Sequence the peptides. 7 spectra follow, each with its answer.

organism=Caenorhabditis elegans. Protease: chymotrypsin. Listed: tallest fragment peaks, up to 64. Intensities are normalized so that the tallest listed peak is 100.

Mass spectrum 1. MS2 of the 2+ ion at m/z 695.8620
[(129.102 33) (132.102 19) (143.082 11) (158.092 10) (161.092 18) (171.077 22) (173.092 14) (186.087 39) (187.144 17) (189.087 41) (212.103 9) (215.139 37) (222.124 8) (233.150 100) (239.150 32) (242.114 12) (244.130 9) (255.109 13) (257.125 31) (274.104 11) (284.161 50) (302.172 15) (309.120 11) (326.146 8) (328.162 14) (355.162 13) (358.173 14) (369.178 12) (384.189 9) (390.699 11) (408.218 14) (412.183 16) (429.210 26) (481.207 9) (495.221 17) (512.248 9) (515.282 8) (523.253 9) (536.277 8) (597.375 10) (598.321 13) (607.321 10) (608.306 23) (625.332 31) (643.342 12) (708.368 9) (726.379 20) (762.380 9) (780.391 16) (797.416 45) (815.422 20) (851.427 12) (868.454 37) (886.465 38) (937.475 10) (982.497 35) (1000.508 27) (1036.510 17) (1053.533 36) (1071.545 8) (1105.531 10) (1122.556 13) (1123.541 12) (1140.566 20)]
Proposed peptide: QKDGTITAANASTL
How sure: firm, 99%
Modified residues: none
Precursor error: -0.4 ppm
Explained intensity: 68%
Bonds covered: 8 of 13
Identified fragments:
y1	132.10
internal AA	143.08
internal AN-CO	158.09
internal ST-CO	161.09
internal ST-H2O	171.08
internal TA	173.09
internal AN	186.09
internal ST	189.09
y2-H2O	215.14
y2	233.15
b2-H2O	239.15
internal KD	244.13
internal AAN	257.13
internal DGT	274.10
y3-H2O	302.17
internal AANA	328.16
b3-NH3	355.16
internal TAAN	358.17
b8 2+	408.22
b4-NH3	412.18
b4	429.21
b5-H2O	512.25
b11 2+	536.28
b6-H2O	625.33
b6	643.34
b7-H2O	726.38
b8-H2O	797.42
b8	815.42
b9-H2O	868.45
b9	886.47
b10-H2O	982.50
b10	1000.51
b11-H2O	1053.53
b11	1071.55
b12-H2O	1140.57

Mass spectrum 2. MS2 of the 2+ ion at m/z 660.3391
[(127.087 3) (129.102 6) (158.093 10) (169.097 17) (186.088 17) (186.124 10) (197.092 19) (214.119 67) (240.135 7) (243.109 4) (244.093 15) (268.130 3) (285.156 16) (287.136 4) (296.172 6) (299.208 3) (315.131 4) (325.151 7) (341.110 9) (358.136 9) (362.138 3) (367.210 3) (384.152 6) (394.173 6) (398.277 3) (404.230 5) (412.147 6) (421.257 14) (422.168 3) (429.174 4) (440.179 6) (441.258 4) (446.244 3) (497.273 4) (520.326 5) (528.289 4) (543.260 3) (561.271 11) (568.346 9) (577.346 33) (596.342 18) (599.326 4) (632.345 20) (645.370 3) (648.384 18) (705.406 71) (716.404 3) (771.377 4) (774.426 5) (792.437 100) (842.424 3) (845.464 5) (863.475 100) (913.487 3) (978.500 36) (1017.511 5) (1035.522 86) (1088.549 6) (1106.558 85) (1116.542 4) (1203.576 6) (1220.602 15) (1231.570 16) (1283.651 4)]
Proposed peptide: VNAGDASGAGVRVF
How sure: firm, 99%
Modified residues: none
Precursor error: +0.5 ppm
Explained intensity: 79%
Bonds covered: 11 of 13
Identified fragments:
internal NA-CO	158.09
internal NA	186.09
a2	186.12
b2-NH3	197.09
b2	214.12
internal NAG	243.11
internal AGD	244.09
b3-NH3	268.13
b3	285.16
internal ASGA	287.14
internal AGDA	315.13
b4-NH3	325.15
internal NAGD	358.14
y3-NH3	404.23
y3	421.26
b5-NH3	440.18
y4	520.33
y5	577.35
y6	648.38
y7	705.41
y8-H2O	774.43
y8	792.44
y9-H2O	845.46
y9	863.48
y10	978.50
y11-H2O	1017.51
y11	1035.52
y12-H2O	1088.55
y12	1106.56
y13-NH3	1203.58
y13	1220.60

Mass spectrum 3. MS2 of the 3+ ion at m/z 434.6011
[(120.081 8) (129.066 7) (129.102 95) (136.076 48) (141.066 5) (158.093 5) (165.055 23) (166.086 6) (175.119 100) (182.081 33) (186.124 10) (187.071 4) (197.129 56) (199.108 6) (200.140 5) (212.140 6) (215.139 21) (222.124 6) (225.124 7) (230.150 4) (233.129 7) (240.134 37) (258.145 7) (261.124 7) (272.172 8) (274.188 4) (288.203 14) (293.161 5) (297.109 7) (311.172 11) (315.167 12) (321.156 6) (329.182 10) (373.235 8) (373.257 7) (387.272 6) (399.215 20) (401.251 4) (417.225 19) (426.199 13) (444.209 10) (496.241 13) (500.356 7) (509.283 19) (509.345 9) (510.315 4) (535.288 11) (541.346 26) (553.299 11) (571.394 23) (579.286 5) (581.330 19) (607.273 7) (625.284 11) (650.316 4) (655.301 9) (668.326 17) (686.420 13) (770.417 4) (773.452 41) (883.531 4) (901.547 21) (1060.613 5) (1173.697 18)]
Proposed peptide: KSGKKSDAIRVL
How sure: good, 90%
Modified residues: none
Precursor error: -0.9 ppm
Explained intensity: 15%
Bonds covered: 7 of 11
Identified fragments:
b2-NH3	199.11
a4	373.26
y3	387.27
b4	401.25
y4	500.36
y5	571.39
y6	686.42
y7	773.45
y8-H2O	883.53
y8	901.55
y11	1173.70

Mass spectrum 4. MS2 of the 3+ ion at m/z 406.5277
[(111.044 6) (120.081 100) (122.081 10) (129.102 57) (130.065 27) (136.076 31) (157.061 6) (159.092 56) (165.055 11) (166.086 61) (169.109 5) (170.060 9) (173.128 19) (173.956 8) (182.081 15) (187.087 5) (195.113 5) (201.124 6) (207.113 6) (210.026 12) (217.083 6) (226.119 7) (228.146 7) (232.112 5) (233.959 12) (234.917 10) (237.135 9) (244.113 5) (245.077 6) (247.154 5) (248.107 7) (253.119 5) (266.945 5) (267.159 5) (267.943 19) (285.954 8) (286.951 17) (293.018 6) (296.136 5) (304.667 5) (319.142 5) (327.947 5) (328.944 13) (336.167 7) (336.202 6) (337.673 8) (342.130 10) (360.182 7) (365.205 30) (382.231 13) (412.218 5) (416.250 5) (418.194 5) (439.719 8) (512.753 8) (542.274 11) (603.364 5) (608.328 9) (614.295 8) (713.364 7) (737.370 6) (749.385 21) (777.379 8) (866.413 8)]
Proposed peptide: RAHKDEEWF
How sure: firm, 99%
Modified residues: none
Precursor error: -1.0 ppm
Explained intensity: 36%
Bonds covered: 7 of 8
Identified fragments:
immonium F	120.08
immonium W	159.09
y1	166.09
b2	228.15
b4 2+	247.15
b5 2+	304.67
b6-H2O 2+	360.18
b3	365.21
b5	608.33
b6	737.37
b7	866.41

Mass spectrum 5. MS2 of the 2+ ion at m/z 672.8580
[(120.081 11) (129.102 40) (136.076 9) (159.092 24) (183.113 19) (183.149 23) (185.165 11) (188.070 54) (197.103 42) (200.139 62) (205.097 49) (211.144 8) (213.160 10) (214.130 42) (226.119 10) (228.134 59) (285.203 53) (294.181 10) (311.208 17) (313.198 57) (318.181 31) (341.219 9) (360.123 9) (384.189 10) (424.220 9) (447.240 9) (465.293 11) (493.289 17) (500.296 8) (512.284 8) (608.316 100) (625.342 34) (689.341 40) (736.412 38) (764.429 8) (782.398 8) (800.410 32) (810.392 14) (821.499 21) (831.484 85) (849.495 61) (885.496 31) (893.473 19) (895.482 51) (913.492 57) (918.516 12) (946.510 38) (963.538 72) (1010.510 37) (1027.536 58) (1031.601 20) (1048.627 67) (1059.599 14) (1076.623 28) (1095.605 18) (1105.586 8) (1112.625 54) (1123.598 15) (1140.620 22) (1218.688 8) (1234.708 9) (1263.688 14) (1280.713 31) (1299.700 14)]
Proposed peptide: GRVPM(ox)DKLNLW
How sure: firm, 99%
Modified residues: oxidation on M5
Precursor error: -0.4 ppm
Explained intensity: 53%
Bonds covered: 6 of 10
Identified fragments:
immonium W	159.09
b2-NH3	197.10
y1	205.10
b2	214.13
a3	285.20
b3	313.20
y2	318.18
internal LNL	341.22
internal PM(ox)D	360.12
b5-CH4SO	493.29
b6-CH4SO	608.32
b7-CH4SO	736.41
b7-H2O	782.40
b7	800.41
b8-CH4SO	849.50
a8	885.50
b8-H2O	895.48
b8	913.49
b9-CH4SO	963.54
b9-NH3	1010.51
b9	1027.54
b10-CH4SO	1076.62
a10	1112.63
b10-NH3	1123.60
b10	1140.62

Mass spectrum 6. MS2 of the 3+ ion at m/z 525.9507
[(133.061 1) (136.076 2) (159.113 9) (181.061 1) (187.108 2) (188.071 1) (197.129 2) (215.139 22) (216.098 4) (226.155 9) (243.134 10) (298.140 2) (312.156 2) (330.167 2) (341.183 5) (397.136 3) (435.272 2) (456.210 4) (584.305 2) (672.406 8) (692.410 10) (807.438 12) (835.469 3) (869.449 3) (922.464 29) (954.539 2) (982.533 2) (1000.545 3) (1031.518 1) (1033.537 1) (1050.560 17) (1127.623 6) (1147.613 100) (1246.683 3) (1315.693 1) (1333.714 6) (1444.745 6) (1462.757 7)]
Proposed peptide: LESVPKDDKERLF
How sure: firm, 99%
Modified residues: none
Precursor error: -0.1 ppm
Explained intensity: 86%
Bonds covered: 9 of 12
Identified fragments:
internal SV-CO	159.11
internal SV	187.11
internal VP	197.13
a2	215.14
internal PK	226.16
b2	243.13
b3-H2O	312.16
b3	330.17
internal PKD	341.18
y3	435.27
internal PKDD	456.21
internal PKDDK	584.31
y5	692.41
y6	807.44
y7	922.46
y8-NH3	1033.54
y8	1050.56
y9	1147.61
y10	1246.68
y11-H2O	1315.69
y11	1333.71
y12-H2O	1444.75
y12	1462.76

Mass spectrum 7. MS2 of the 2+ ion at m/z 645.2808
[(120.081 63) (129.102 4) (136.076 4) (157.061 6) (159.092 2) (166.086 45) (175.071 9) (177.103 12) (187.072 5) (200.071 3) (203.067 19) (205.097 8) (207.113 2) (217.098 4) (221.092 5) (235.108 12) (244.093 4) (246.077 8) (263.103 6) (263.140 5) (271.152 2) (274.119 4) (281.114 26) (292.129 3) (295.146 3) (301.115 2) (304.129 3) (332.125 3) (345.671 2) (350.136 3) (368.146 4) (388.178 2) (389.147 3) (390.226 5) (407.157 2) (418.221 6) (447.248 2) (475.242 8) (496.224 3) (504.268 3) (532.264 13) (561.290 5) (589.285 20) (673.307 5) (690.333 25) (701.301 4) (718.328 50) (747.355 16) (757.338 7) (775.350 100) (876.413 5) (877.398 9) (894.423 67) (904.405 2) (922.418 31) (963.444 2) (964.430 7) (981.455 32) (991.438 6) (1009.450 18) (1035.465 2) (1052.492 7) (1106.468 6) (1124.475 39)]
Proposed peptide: RGGFGGGEGFSDF
How sure: firm, 99%
Modified residues: none
Precursor error: -0.2 ppm
Explained intensity: 89%
Bonds covered: 10 of 12
Identified fragments:
immonium F	120.08
y1	166.09
internal SD-CO	175.07
internal GF-CO	177.10
internal GE	187.07
internal SD	203.07
internal GF	205.10
internal FS-CO	207.11
internal FS-H2O	217.10
internal FS	235.11
internal GGE	244.09
y2-H2O	263.10
b3	271.15
internal GFS-H2O	274.12
y2	281.11
internal GFS	292.13
b7 2+	295.15
internal GGGE	301.12
y3-H2O	350.14
y3	368.15
b9 2+	388.18
a4	390.23
internal GFSD	407.16
b4	418.22
a5	447.25
b5	475.24
b11-H2O 2+	496.22
a6	504.27
b6	532.26
a7	561.29
b7	589.29
a8	690.33
b8-NH3	701.30
b8	718.33
a9	747.36
b9-H2O	757.34
b9	775.35
a10	894.42
b10-H2O	904.41
b10	922.42
a11	981.46
b11-H2O	991.44
b11	1009.45
b12-H2O	1106.47
b12	1124.48